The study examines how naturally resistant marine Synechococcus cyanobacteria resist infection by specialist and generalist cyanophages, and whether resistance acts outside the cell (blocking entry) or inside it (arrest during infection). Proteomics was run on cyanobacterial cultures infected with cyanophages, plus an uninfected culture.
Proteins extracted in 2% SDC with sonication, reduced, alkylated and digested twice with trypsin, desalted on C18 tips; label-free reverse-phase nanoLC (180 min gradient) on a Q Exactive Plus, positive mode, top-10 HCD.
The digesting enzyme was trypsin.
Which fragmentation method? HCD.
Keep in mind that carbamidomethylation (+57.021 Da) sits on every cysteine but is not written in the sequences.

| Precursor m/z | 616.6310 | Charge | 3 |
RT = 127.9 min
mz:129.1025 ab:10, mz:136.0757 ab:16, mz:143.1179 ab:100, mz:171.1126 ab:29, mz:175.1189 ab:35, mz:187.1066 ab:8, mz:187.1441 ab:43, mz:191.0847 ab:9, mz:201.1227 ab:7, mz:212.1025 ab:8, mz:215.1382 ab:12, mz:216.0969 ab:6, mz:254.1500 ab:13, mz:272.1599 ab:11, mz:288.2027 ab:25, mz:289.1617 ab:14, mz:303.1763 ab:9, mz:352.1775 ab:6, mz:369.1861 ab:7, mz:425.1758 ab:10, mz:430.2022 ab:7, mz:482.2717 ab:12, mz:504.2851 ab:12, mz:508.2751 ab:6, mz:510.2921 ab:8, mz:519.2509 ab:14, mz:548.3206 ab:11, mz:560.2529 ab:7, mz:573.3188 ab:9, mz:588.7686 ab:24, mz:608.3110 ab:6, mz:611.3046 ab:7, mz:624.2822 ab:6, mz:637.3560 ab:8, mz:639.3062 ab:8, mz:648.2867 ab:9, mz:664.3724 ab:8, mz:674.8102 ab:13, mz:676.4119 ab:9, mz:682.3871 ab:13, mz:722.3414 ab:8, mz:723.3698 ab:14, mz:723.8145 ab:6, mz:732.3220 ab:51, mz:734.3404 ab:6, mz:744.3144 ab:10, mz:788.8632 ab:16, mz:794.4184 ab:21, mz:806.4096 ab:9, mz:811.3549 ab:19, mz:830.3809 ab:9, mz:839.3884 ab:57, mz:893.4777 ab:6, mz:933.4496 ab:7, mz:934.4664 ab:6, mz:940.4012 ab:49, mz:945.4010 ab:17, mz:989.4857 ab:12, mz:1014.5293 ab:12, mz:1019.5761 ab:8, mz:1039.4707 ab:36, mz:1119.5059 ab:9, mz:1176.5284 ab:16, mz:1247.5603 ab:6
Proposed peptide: GITIN(deam)TAHVEYETENR, probability 99%
Chemical formula: C78H122N22O30
Mass error: +0.8 ppm
Order not fixed by the main ion series: G1-I2, T13-E14
Marked peaks: y1 at 175.1189, y2 at 289.1617, y4 at 519.2509, y5 at 648.2867, y6 at 811.3549, y7 at 940.4012, y8 at 1039.4707, y9 at 1176.5284, y9(2+) at 588.7686, y10 at 1247.5603, y10(2+) at 624.2822, y11(2+) at 674.8102, y12(2+) at 732.3220, y13(2+) at 788.8632, y14(2+) at 839.3884, b2 at 171.1126, b3 at 272.1599, y12-NH3(2+) at 723.8145, y14-H2O(2+) at 830.3809, b3-H2O at 254.1500, a2 at 143.1179, int IT-CO at 187.1441, int IT at 215.1382, int N(deam)TAH at 425.1758, Y immonium at 136.0757